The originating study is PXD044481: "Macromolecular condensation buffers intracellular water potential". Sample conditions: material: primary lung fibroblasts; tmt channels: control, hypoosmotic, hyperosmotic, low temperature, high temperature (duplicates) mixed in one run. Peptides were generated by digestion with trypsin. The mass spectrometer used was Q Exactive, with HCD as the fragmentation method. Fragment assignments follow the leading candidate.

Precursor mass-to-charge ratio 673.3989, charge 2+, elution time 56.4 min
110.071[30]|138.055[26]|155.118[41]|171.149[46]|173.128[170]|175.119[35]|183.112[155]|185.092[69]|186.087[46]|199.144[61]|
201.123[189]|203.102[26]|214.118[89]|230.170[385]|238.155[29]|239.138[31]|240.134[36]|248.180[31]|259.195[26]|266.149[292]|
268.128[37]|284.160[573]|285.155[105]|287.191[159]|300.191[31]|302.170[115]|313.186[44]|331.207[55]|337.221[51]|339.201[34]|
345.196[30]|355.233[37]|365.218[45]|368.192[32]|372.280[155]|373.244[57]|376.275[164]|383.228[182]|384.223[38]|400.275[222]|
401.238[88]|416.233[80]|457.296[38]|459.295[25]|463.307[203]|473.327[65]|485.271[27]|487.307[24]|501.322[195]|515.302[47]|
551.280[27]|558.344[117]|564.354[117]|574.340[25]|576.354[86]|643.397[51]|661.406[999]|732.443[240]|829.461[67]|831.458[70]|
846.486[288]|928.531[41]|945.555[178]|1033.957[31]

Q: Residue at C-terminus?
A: Residue: lysine (K).

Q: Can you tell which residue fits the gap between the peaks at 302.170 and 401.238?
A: Delta = 99.068; match: valine (V) (residue mass 99.068).

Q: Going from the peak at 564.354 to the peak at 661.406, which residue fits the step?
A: Taking the difference yields 97.052, in agreement with proline (P), residue mass 97.053.

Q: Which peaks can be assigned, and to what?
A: y_1+ +K[TMT6plex] (376.275), y_2+ +S (463.307), y_3+ +T (564.354), y_4+ +P (661.406), y_5+ +A (732.443), y_6+ +N (846.486), y_7+ +V (945.555), b_2+ +VT (201.123), b_3+ +T (302.170), b_4+ +V (401.238), y_4-H2O+ (643.397), y_6-NH3+ (829.461), y_7-NH3+ (928.531), b_2-H2O+ (183.112), b_3-H2O+ (284.160), b_4-H2O+ (383.228), a_2+ (173.128), a_4+ (373.244), internal VV-CO (171.149), internal TT-H2O (185.092), internal NA (186.087), internal VV (199.144), internal TT (203.102), internal VN (214.118), internal VNA (285.155), internal TVV (300.191), internal VVN (313.186), internal VVNA (384.223), whole tag (230.170)

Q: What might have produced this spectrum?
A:
1) VTTVVNAPTSK[TMT6plex], 99%

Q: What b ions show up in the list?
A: b2, b3 and b4.